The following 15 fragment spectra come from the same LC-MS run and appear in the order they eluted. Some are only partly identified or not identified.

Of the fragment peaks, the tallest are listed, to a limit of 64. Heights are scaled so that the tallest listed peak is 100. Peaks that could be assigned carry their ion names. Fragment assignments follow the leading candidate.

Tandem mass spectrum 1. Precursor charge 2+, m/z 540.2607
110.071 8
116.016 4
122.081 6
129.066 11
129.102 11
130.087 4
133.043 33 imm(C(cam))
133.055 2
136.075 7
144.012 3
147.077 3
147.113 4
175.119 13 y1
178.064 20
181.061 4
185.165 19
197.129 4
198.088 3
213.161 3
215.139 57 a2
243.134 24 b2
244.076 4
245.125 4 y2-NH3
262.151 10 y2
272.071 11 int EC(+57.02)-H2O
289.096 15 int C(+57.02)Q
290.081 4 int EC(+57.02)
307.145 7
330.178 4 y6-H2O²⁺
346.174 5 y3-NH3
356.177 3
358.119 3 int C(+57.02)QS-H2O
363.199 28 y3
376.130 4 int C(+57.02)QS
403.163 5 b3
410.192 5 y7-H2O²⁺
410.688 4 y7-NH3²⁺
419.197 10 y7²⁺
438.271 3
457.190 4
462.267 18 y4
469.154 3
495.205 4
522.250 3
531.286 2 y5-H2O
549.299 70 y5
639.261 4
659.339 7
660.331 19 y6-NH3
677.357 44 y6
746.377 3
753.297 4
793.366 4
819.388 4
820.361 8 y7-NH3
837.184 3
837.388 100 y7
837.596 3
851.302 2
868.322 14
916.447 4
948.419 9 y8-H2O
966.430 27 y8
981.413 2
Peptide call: LEC(+57.02)QSVTSR - very high, 99%
Precursor mass error: -0.8 ppm
Intensity explained: 73%
Cleavages seen: 8 of 8
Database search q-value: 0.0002
Precursor neutral mass: 1078.507 Da

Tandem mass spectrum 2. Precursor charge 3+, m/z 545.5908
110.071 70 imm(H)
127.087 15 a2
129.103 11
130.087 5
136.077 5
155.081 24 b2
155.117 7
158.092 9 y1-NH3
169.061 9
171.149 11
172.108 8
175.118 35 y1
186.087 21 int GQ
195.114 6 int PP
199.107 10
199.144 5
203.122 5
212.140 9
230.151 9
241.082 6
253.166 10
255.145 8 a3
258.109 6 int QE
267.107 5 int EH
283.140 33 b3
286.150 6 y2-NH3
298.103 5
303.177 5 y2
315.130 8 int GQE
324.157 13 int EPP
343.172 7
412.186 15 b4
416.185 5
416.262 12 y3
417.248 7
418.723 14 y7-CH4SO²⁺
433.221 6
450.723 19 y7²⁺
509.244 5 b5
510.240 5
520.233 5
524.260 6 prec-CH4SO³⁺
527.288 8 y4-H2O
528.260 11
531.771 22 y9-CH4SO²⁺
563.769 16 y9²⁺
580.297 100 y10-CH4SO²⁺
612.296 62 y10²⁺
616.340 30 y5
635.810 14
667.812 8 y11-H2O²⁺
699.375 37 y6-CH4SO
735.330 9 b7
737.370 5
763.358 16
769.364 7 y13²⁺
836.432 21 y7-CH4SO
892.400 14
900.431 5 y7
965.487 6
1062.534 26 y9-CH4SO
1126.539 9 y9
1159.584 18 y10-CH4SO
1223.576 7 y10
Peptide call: PGQEPPEHM(+15.99)AELQR - very high, 99%
Precursor mass error: -0.8 ppm
Intensity explained: 77%
Cleavages seen: 10 of 13
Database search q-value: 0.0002
Precursor neutral mass: 1633.751 Da

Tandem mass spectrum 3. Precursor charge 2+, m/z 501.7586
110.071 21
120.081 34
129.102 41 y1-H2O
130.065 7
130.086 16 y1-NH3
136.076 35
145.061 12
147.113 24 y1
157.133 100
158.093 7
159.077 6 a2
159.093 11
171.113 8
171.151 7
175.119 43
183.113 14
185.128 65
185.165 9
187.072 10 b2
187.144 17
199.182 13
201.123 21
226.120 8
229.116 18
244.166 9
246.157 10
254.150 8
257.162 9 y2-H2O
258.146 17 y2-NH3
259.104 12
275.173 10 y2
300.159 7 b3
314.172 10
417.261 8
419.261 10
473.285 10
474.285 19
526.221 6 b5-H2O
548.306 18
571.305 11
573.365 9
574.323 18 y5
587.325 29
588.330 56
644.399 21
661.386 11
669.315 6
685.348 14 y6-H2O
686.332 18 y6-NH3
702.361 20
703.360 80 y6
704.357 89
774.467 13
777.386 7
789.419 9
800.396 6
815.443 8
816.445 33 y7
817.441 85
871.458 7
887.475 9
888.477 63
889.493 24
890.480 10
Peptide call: EGLEDALQK - very high, 99%
Precursor mass error: -0.3 ppm
Intensity explained: 23%
Cleavages seen: 5 of 8
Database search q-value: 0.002
Precursor neutral mass: 1001.503 Da

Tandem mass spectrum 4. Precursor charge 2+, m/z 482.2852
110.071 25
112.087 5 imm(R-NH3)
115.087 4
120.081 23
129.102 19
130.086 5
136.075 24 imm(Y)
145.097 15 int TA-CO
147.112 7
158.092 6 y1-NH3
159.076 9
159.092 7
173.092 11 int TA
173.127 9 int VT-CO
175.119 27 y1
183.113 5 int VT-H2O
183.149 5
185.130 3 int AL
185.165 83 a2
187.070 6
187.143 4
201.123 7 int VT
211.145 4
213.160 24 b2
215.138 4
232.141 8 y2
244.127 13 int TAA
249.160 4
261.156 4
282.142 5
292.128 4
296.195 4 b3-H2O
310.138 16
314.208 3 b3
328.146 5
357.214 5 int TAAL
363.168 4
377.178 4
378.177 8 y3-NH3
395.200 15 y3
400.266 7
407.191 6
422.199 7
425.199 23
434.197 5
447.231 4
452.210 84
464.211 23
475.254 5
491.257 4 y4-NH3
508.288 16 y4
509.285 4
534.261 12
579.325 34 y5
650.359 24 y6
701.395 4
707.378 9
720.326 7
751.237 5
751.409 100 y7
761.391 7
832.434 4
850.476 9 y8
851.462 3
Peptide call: LVTAALYGR - very high, 99%
Precursor mass error: +1.0 ppm
Intensity explained: 55%
Cleavages seen: 8 of 8
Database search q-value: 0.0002
Precursor neutral mass: 962.556 Da

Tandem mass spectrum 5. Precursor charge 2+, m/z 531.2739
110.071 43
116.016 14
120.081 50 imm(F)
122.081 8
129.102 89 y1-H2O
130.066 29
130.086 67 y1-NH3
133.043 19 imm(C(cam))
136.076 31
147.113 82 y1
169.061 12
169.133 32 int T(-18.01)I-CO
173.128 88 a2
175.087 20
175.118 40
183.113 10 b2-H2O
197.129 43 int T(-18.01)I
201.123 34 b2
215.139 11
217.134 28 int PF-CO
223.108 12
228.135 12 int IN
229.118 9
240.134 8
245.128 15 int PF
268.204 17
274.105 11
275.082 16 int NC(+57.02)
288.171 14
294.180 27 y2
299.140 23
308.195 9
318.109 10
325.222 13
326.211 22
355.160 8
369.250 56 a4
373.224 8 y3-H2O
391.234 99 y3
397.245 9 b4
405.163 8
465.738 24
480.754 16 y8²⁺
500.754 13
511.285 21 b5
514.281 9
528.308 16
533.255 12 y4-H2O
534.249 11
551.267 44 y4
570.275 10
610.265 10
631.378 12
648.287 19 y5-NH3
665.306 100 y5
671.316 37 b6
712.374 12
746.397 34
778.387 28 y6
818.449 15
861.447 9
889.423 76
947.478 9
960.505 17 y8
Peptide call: TVT(-18.01)INC(+57.02)PFK - high, 85%; or something unlisted - very low, 15%
Precursor mass error: -4.1 ppm
Intensity explained: 63%
Cleavages seen: 8 of 8
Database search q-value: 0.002
Precursor neutral mass: 1060.533 Da

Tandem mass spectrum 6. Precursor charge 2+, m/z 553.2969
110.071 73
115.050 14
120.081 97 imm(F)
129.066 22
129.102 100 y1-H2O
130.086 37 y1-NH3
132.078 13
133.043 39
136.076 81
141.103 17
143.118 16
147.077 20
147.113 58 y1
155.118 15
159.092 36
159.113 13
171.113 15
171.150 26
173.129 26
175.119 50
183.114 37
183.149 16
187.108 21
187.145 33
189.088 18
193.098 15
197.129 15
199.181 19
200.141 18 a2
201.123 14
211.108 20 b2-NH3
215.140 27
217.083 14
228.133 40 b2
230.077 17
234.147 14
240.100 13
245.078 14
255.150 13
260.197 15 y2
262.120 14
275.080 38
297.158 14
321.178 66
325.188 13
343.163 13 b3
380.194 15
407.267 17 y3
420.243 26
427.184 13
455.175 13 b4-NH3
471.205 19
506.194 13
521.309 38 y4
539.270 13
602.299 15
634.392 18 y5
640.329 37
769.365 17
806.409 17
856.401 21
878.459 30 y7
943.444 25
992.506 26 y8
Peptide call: LNDEINFLK - very high, 99%
Precursor mass error: -2.1 ppm
Intensity explained: 32%
Cleavages seen: 8 of 8
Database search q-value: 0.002
Precursor neutral mass: 1104.579 Da

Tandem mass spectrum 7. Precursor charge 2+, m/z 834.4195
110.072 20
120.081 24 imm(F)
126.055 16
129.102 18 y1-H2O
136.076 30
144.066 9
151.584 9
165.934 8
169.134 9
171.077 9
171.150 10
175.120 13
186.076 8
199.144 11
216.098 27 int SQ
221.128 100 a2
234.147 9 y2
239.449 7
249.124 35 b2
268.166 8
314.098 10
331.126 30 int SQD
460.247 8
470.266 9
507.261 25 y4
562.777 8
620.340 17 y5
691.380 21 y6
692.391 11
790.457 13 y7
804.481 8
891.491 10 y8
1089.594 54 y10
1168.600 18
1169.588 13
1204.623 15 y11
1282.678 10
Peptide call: TFSQDPTTVALC(+57.02)ISK - very high, 99%
Precursor mass error: +0.5 ppm
Intensity explained: 61%
Cleavages seen: 9 of 14
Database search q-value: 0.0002
Precursor neutral mass: 1666.824 Da

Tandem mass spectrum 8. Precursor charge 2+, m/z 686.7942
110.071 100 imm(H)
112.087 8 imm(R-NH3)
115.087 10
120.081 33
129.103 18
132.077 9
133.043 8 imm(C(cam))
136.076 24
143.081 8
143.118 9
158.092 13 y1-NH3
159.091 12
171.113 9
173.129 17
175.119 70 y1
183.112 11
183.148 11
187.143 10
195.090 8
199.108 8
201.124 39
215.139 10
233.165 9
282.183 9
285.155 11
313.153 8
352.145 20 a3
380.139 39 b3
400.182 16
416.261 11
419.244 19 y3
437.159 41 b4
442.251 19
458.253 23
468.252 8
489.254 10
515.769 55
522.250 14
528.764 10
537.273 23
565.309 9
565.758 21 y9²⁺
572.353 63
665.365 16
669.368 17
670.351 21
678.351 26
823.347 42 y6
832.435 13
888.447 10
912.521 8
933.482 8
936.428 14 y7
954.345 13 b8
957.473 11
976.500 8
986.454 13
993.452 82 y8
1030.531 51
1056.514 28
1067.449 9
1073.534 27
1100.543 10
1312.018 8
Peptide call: C(+39.99)VHGIC(+57.02)EDLMR - moderate, 75%; or something unlisted - very low, 25%
Precursor neutral mass: 1371.574 Da

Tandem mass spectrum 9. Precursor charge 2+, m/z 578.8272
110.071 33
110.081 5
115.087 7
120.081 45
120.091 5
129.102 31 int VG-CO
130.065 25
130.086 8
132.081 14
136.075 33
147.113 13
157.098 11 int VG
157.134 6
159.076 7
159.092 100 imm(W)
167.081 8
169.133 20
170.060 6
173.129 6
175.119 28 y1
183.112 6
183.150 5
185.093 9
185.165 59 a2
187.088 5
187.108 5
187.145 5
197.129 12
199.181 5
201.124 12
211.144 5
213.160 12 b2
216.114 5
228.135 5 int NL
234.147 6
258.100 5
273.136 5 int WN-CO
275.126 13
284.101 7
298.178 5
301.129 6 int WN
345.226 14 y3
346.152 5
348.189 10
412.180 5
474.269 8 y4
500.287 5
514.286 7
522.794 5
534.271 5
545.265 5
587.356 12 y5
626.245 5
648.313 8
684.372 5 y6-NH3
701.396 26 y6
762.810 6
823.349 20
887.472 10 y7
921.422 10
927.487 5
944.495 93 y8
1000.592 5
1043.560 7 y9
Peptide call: LVGWNLEGLR - very high, 99%
Precursor mass error: -0.2 ppm
Intensity explained: 49%
Cleavages seen: 8 of 9
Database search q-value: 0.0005
Precursor neutral mass: 1155.640 Da

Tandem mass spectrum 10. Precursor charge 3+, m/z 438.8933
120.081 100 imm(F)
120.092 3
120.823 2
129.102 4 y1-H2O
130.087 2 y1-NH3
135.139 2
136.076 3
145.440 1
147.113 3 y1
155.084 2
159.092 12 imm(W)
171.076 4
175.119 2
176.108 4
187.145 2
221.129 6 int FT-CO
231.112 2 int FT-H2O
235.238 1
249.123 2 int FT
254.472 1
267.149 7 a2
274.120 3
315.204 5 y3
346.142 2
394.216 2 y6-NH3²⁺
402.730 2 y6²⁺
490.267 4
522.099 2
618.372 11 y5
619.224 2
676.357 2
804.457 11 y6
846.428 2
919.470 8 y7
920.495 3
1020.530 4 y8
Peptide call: FFTDWFRPAK - very high, 99%
Precursor mass error: +1.8 ppm
Intensity explained: 80%
Cleavages seen: 6 of 9
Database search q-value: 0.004
Precursor neutral mass: 1313.658 Da

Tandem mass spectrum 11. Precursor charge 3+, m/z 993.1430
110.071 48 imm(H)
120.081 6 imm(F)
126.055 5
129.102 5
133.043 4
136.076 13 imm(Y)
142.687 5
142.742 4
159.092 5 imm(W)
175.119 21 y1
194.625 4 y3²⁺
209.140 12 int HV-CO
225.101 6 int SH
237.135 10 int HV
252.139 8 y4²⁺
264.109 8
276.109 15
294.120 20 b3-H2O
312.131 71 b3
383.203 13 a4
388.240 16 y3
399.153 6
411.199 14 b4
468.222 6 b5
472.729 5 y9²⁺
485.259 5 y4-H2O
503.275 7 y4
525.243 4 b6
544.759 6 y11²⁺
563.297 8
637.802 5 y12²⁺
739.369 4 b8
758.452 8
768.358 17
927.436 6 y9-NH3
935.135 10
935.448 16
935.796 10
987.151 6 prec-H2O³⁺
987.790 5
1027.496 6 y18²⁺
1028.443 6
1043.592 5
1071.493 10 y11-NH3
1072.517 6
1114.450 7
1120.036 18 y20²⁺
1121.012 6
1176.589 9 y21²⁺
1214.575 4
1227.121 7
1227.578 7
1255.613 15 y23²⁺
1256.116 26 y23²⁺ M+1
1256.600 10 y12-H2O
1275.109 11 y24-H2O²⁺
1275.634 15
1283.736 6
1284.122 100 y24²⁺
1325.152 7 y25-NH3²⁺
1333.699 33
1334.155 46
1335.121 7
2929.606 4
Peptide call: SSHVGGTLGQFYQEVLWGSPAASDDGRR - high, 90%
Precursor mass error: -1.4 ppm
Intensity explained: 65%
Cleavages seen: 13 of 27
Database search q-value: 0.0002
Precursor neutral mass: 2976.407 Da

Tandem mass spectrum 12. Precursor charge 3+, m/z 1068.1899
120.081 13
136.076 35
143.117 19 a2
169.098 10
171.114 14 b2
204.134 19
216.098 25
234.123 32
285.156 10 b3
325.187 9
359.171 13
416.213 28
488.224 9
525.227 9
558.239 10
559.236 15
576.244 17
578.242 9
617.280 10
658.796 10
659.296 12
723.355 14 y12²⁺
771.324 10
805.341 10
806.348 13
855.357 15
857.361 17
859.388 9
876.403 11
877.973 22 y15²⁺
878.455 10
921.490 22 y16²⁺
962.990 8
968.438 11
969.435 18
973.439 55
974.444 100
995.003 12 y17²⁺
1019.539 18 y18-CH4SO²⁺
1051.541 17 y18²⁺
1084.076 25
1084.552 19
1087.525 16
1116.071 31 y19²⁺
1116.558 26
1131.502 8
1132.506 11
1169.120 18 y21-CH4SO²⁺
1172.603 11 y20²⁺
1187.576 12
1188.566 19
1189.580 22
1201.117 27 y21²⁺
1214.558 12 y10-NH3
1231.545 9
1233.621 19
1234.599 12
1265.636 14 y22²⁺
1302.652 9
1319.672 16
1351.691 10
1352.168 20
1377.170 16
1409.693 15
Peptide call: AVNTNGDEGLELM(+15.99)SPIVTISREEGLC(+57.02)QPR isolated at M+1 - high, 90%
Intensity explained: 23%
Cleavages seen: 11 of 28
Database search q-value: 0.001
Precursor neutral mass: 3201.548 Da (M+1 peak)

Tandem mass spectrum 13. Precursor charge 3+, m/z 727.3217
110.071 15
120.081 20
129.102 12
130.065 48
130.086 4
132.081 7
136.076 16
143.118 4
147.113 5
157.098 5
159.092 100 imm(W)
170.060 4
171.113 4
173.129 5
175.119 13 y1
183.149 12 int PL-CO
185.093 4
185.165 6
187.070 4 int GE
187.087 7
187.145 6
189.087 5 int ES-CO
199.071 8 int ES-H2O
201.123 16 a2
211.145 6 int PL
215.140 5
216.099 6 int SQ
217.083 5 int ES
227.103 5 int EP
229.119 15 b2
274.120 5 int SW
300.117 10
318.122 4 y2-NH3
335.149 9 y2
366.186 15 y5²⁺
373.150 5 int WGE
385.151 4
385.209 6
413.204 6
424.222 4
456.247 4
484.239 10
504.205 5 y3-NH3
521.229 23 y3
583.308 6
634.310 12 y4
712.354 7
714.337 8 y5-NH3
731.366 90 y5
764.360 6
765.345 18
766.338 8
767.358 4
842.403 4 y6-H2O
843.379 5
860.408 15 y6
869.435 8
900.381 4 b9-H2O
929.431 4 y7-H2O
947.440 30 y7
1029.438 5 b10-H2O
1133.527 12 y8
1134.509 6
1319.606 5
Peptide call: VESQSGSWGEWSEPLWC(+57.02)R - very high, 99%
Precursor mass error: +0.2 ppm
Intensity explained: 60%
Cleavages seen: 9 of 17
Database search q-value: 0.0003
Precursor neutral mass: 2178.943 Da

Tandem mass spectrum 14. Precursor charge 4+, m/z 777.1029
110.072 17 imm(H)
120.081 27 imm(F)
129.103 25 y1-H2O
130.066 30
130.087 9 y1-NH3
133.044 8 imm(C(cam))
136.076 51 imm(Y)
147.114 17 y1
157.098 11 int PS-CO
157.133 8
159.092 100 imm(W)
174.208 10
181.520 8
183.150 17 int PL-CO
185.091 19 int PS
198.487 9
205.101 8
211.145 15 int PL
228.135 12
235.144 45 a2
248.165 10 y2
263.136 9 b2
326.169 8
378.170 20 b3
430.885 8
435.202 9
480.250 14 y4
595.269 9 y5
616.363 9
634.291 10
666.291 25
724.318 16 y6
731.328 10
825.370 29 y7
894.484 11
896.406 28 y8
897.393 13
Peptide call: VYDPLYC(+57.02)ESVHN(+0.98)FTLPSWATEDTMTK - moderate, 80%; or VYDPLYC(+57.02)ESVHNFTLPSWATEDTMTK isolated at M+1 - very low, 10%
The extra dalton could be deamidation or an isotope peak.
Precursor neutral mass: 3104.382 Da

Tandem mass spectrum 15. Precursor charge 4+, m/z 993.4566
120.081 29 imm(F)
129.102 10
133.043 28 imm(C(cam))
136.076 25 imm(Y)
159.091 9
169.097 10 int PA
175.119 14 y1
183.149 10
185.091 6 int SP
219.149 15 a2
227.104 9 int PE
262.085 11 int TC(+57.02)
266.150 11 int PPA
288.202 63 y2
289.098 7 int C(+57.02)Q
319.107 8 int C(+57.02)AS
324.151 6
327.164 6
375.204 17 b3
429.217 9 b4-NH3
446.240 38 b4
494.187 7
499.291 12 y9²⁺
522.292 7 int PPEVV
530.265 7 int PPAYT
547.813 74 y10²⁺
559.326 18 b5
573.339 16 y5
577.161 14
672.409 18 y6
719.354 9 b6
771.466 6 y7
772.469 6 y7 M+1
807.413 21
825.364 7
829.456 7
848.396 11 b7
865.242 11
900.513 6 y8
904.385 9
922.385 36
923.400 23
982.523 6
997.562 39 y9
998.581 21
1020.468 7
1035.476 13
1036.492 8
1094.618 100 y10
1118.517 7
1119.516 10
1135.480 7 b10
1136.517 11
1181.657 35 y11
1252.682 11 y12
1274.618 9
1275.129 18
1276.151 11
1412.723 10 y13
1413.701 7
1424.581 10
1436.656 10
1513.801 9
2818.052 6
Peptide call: FVQAIC(+57.02)EGDDC(+57.02)QPPAYTYNNITC(+57.02)ASPPEVVGLDLR isolated at M+1 - low, 45%; or FVQAIC(+57.02)EGDDC(+57.02)QPPAYTYNN(+0.98)ITC(+57.02)ASPPEVVGLDLR - very low, 25%; or FVQAIC(+57.02)EGDDC(+57.02)QPPAYTYN(+0.98)NITC(+57.02)ASPPEVVGLDLR - very low, 25%
The extra dalton could be deamidation or an isotope peak.
Precursor neutral mass: 3969.797 Da (M+1 peak)

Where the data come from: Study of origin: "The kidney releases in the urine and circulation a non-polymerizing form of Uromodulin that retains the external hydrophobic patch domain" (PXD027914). The sample was taken from Homo sapiens. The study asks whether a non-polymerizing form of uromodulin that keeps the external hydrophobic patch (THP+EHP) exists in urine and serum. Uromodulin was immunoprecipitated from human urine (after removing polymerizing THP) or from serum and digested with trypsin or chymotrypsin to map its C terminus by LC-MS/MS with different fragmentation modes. Experimental condition: material: urine; method: Orbitrap Exploris 480, FAIMS 3 compensation voltages, 180 min gradient. The protease used was trypsin. Fragmentation | HCD.